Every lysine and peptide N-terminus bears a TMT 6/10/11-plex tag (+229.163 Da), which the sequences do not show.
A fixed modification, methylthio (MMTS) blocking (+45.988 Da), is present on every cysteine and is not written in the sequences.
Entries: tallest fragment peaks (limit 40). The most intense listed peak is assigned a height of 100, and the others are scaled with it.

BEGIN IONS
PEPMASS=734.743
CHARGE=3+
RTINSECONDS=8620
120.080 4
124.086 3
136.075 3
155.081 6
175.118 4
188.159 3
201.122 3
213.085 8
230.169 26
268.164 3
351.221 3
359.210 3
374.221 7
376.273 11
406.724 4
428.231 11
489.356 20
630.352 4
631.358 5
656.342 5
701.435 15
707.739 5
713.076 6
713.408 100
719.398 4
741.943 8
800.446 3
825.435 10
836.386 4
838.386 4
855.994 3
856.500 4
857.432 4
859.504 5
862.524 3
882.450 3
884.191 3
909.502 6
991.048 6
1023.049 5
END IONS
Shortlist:
#1 M[Oxidation]DIDRSPGLLGTPDLK - 90%
Molecular formula: C90[13C]8H166N22[15N]2O30S | Monoisotopic mass: 2201.2131 Da | Explained intensity: 65%
What each peak is: 713.408 (precursor-CH4SO+++), 230.169 (whole tag), 489.356 (y2), 701.435 (y4), 428.231 (b2-CH4SO), 376.273 (y1), 741.943 (y12++), 656.342 (b4-CH4SO), 859.504 (y6), 857.432 (b14++), 856.500 (y14++ M+1), 351.221 (y4++), 268.164 (internal PGL), 855.994 (y14++)

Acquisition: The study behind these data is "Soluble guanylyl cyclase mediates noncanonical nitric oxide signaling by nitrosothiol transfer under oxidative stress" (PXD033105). The study's record names Mus musculus and Rattus norvegicus. The digesting enzyme was trypsin. The peptides were measured on Q Exactive HF.